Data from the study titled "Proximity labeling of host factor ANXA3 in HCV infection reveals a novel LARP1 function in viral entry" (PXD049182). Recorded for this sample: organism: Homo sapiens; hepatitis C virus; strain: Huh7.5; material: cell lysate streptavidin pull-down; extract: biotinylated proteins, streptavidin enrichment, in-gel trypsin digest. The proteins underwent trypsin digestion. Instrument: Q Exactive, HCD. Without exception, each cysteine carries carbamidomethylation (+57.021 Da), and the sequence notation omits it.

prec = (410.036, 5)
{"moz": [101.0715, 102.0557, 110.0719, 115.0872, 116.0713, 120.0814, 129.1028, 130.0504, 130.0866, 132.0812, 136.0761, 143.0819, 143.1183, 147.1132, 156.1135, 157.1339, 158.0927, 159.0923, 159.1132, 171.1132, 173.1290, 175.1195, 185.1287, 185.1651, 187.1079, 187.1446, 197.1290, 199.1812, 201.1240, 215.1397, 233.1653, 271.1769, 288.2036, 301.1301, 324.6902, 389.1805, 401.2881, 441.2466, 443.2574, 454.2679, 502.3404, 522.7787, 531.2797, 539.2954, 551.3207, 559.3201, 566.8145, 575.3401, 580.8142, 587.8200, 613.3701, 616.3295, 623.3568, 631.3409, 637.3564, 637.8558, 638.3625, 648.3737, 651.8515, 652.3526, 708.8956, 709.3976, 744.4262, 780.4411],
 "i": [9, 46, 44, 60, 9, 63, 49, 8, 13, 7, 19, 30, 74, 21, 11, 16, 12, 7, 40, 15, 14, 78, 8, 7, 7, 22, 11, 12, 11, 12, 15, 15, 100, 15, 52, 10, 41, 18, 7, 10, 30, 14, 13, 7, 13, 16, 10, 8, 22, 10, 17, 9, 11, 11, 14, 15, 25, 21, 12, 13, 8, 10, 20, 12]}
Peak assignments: Imm-E at 102.0557 | Imm-H at 110.0719 | a2 at 115.0872 | b2 at 143.0819 | int(AV-CO) at 143.1183 | int(AL-CO) at 157.1339 | y1-NH3 at 158.0927 | int(AV) at 171.1132 | y1 at 175.1195 | int(AL) at 185.1287 | int(TL-CO) at 187.1446 | int(TL-H2O) at 197.1290 | int(TL) at 215.1397 | y2-NH3 at 271.1769 | y2 at 288.2036 | y3 at 401.2881 | int(PLDK) at 454.2679 | y4 at 502.3404 | b11 2+ at 587.8200 | y5-H2O at 613.3701 | b12 2+ at 616.3295 | b13 2+ at 651.8515 | b13 2+ M+1 at 652.3526 | b8 at 780.4411
Suggested sequence: AAVGRPLDKHEGALETLLR (confidence 0.99)
Molecular formula: C89H152N28O27 | Matched intensity: 51% | Protein match: Programmed cell death 6-interacting protein (PDCD6IP, Q8WUM4)